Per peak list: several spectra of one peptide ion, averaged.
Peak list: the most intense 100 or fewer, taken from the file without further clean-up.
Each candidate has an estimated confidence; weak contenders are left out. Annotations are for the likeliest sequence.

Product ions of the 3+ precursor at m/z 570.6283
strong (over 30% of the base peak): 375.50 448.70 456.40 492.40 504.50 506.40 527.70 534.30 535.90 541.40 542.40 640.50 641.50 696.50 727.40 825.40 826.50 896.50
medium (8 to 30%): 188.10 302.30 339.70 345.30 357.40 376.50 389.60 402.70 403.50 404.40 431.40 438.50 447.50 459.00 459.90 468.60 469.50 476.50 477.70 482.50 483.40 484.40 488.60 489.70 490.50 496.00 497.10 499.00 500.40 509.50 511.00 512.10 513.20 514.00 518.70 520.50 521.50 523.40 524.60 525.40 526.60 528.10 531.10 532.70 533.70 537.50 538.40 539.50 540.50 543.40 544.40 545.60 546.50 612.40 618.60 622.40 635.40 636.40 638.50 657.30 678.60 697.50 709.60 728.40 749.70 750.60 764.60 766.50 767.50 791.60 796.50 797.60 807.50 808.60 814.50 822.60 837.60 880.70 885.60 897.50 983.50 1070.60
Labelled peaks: b6 640.50; y6 825.40; y14+++ 527.70; y5 696.50; b7 727.40; y9++ 535.90; y7++ 448.70; b4 456.40; y7 896.50; y8++ 492.40; b6 13C 641.50; y6 13C 826.50; y8 983.50; y5 13C 697.50; b8 814.50; y7 13C 897.50; b9 885.60; b7 13C 728.40; b6-H2O 622.40; y9 1070.60
Suggested sequence: ERVAIASSAEEEYKK
Confidence: near certain
Not ruled out: -
Modifications: none
Cleavages seen: 7 of 14
Protein: Probable transketolase (SPBC2G5.05, Q9URM2)

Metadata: The sample comes from Schizosaccharomyces pombe. How were the ions fragmented? By CID. Low-resolution MS/MS; allow 0.5 m/z on fragment masses.